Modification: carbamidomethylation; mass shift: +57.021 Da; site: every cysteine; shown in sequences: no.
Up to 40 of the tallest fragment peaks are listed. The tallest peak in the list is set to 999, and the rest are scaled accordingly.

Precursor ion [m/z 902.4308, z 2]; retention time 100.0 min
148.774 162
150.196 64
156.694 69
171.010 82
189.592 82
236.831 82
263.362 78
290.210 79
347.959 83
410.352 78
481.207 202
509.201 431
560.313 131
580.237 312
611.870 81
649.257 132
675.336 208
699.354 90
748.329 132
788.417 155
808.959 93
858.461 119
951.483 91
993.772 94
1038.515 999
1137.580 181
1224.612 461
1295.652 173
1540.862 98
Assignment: (pyro)-QSYFASVSYLDTQVGR - firm, 99%
Molecular formula: C81H118N20O27 | Theoretical neutral mass: 1802.8475 Da | Share of listed intensity explained: 72% | Backbone bonds with an ion: 8 of 15 | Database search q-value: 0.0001 | Protein match: Iduronate 2-sulfatase (IDS, P22304) | Observed mass: 1802.847 Da | Order not fixed by the main ion series: Q1-F4, T12-R16
Peak assignments:
148.774 162 ?
150.196 64 ?
156.694 69 ?
171.010 82 ?
189.592 82 ?
236.831 82 ?
263.362 78 ?
290.210 79 ?
347.959 83 ?
410.352 78 ?
481.207 202 a4
509.201 431 b4
560.313 131 y5
580.237 312 b5
611.870 81 ?
649.257 132 b6-18
675.336 208 y6
699.354 90 ?
748.329 132 b7-18
788.417 155 y7
808.959 93 ?
858.461 119 ?
951.483 91 y8
993.772 94 ?
1038.515 999 y9
1137.580 181 y10
1224.612 461 y11
1295.652 173 y12
1540.862 98 ?

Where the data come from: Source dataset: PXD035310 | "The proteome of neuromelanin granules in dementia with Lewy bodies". Biological source: Homo sapiens. The sample was digested using trypsin. Mass spectrometer Orbitrap Fusion Lumos, fragmentation HCD.